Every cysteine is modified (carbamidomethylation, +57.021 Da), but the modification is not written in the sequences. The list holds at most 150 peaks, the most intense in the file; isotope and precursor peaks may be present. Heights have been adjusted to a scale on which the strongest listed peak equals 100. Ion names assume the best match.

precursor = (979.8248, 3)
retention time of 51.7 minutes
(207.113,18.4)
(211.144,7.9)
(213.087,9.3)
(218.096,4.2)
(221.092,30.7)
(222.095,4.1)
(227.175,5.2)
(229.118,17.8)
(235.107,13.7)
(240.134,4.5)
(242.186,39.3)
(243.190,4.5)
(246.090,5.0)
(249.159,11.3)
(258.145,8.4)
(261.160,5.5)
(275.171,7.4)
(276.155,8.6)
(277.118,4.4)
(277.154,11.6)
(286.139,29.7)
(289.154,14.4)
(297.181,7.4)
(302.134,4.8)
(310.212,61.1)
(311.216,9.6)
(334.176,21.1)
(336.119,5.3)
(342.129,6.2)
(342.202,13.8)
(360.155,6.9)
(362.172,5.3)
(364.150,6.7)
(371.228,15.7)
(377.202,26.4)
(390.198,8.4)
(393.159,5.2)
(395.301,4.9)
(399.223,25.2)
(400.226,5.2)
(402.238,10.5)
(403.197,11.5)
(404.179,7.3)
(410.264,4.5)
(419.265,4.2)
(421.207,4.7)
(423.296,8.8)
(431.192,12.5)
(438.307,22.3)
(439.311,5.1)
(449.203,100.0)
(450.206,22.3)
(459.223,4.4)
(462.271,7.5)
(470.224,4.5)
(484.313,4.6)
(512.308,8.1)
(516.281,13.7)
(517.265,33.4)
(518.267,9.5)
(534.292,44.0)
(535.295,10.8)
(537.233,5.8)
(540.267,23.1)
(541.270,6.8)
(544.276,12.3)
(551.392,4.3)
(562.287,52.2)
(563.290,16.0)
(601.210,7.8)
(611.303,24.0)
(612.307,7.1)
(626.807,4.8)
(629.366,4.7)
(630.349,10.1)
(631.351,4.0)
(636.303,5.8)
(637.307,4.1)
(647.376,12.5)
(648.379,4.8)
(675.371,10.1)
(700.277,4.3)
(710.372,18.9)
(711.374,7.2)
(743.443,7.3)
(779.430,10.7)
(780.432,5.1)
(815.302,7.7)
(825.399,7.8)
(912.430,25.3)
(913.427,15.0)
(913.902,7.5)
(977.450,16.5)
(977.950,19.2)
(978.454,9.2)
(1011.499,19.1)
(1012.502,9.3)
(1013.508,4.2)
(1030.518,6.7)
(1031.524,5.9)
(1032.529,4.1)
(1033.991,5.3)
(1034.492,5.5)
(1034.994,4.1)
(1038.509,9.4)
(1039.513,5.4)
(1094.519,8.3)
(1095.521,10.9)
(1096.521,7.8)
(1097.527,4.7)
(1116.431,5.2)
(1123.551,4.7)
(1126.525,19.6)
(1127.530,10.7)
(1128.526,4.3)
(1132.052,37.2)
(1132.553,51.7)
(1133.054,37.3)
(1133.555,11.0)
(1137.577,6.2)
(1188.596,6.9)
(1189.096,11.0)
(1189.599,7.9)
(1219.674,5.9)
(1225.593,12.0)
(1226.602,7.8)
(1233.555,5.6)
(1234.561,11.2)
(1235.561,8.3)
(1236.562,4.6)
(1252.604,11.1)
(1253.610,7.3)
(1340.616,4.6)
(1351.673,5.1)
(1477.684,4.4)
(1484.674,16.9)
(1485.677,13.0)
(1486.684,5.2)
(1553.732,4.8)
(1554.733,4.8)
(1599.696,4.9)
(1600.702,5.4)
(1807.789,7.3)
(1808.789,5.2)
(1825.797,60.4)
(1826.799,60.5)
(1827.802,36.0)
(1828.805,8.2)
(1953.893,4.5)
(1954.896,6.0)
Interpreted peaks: b4 449.203 | internal-IPV 310.212 | y17 iso1 1826.799 | y17 1825.797 | b5 562.287 | y21^2 iso1 1132.553 | a5 534.292 | internal-IK 242.186 | y21^2 iso2 1133.054 | y21^2 1132.052 | y17 iso2 1827.802 | b2 221.092 | internal-GLD 286.139 | y3 377.202 | y8 912.430 | internal-GLDI 399.223 | y5 611.303 | y4 540.267 | internal-PVIK 438.307 | b4 iso1 450.206 | b3 334.176 | y10 1126.525 | y18^2 iso1 977.950 | y9 1011.499 | y6 710.372 | internal-AY-28 207.113 | internal-LD 229.118 | y14 1484.674 | y18^2 977.450 | b5 iso1 563.290 | y8 iso1 913.427 | internal-LDI 342.202 | internal-AY 235.107 | y14 iso1 1485.677 | a6 647.376 | b4-18 431.192 | b5-18 544.276 | y11 1225.593 | y21^2 iso3 1133.555 | y22^2 iso1 1189.096 | a5 iso1 535.295 | y10 iso1 1127.530 | b6 675.371 | internal-IPV iso1 311.216 | y9 iso1 1012.502 | y18^2 iso2 978.454 | internal-IIPV 423.296 | y2 276.155 | y2-18 258.145 | y17 iso3 1828.805 | internal-IP 211.144 | y22^2 iso2 1189.599 | y7 825.399 | y11 iso1 1226.602 | internal-PEDGSD 601.210 | y17-18 1807.789 | y6 iso1 711.374 | y5 iso1 612.307 | y22^2 1188.596 | y4 iso1 541.270 | internal-PED 342.129 | y18 iso1 1954.896 | y19^2 iso1 1034.492 | y15 iso1 1600.702 | y19^2 1033.991 | y17-18 iso1 1808.789 | y14 iso2 1486.684 | internal-II 227.175 | internal-GLDI iso1 400.226 | internal-PVIK iso1 439.311 | y15 1599.696 | a6 iso1 648.379 | internal-SDV 302.134 | a4 421.207 | y12 1340.616 | internal-IK iso1 243.190 | y18 1953.893 | internal-KPED 470.224 | y10 iso2 1128.526 | y9 iso2 1013.508 | y19^2 iso2 1034.994 | b2 iso1 222.095
Peptide matches:
  YGLDIIPVIKPEDGSDVDVSDVAYTEK: 99%
PTMs: none
Precursor mass error: -0.6 ppm
Share of listed intensity explained: 74%
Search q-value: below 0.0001
Residues whose order the peaks leave open: Y1-G2, P7-V8, P11-E12, G14-S15, E26-K27

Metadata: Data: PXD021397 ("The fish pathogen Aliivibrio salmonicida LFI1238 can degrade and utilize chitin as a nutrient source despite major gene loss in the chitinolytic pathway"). The specimen is from Aliivibrio salmonicida LFI1238. Sample details: strain: LFI1238; medium: minimal medium with 1% beta-chitin as sole carbon source; time: mid-exponential phase. Digest: trypsin. These are HCD spectra acquired on Q Exactive.